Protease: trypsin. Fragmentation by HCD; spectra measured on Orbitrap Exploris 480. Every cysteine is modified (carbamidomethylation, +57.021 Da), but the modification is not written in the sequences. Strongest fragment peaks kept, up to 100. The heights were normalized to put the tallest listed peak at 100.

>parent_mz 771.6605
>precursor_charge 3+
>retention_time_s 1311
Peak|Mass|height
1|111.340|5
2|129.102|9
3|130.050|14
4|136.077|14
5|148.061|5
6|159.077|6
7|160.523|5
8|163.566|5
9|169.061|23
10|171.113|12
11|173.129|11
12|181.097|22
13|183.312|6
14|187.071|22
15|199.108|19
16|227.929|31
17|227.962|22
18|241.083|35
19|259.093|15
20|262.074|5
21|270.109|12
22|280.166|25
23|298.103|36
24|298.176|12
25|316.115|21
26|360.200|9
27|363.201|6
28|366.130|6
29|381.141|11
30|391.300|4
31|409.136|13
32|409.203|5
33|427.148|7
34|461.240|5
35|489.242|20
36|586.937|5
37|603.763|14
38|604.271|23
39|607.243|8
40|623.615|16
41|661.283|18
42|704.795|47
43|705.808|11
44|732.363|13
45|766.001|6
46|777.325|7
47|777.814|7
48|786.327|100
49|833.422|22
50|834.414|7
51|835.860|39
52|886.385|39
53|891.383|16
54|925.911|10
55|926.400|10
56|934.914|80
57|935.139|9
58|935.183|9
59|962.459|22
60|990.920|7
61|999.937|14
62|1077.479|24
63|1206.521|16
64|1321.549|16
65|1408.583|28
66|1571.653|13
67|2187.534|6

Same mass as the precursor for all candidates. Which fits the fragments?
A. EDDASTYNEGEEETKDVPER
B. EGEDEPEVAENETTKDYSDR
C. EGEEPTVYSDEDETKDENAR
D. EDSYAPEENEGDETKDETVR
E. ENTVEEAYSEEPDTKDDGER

It is C, EGEEPTVYSDEDETKDENAR. b and y ions matched to peaks: 0 for A, 2 for B, 20 for C, 1 for D and 1 for E.

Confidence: 99%
Fragment assignments: 786.327 y13++; 934.914 y16++; 704.795 y12++; 886.385 y15++; 835.860 y14++; 298.103 b3-H2O; 241.083 internal EE-H2O; 1408.583 y12; 280.166 internal PTV-H2O; 1077.479 y9; 604.271 y5; 169.061 b2-H2O; 181.097 internal PT-H2O; 833.422 y7; 187.071 b2; 962.459 y8; 316.115 b3; 489.242 y4; 199.108 internal PT; 661.283 y11++; 1206.521 y10; 1321.549 y11; 259.093 internal EE; 136.077 Y immonium; 603.763 y10++; 1571.653 y13; 732.363 y6; 171.113 internal PT-CO; 298.176 internal PTV; 925.911 y16-H2O++; 926.400 y16-NH3++; 360.200 y3; 777.325 y13-H2O++; 427.148 b4-H2O; 990.920 y17-NH3++; 777.814 y13-NH3++; 366.130 internal YSD; 159.077 a2; 461.240 internal PTVY